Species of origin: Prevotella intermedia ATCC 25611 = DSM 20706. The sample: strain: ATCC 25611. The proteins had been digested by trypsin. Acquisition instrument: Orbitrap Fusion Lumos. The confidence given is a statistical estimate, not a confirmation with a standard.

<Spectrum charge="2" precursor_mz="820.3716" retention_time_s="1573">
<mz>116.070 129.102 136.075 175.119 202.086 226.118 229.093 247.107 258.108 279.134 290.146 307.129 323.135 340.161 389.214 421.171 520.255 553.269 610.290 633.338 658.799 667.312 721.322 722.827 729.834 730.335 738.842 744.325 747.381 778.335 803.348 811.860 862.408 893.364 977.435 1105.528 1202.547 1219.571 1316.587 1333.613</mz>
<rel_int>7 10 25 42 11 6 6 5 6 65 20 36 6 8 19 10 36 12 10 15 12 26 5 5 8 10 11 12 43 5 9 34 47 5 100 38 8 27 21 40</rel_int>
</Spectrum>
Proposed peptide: YE(me)NNKDDNIMVDR
Reliability: 0.90
Other possibilities: nothing close
Precursor error: -1.3 ppm
Share of listed intensity explained: 90%
Bond coverage: 12 of 12
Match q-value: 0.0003
Observed mass: 1638.729 Da
Assigned peaks: 136.075 = imm. Y; 175.119 = y1+; 229.093 = int. NN; 258.108 = int. E(me)N; 279.134 = a2+; 290.146 = y2+; 307.129 = b2+; 389.214 = y3+; 421.171 = b3+; 520.255 = y4+; 553.269 = y9++; 610.290 = y10++; 633.338 = y5+; 658.799 = y11-NH3++; 667.312 = y11++; 729.834 = y12-H2O++; 730.335 = y12-H2O++ M+1; 738.842 = y12++; 747.381 = y6+; 778.335 = b6+; 811.860 = p-NH3++; 862.408 = y7+; 893.364 = b7+; 977.435 = y8+; 1105.528 = y9+; 1202.547 = y10-NH3+; 1219.571 = y10+; 1316.587 = y11-NH3+; 1333.613 = y11+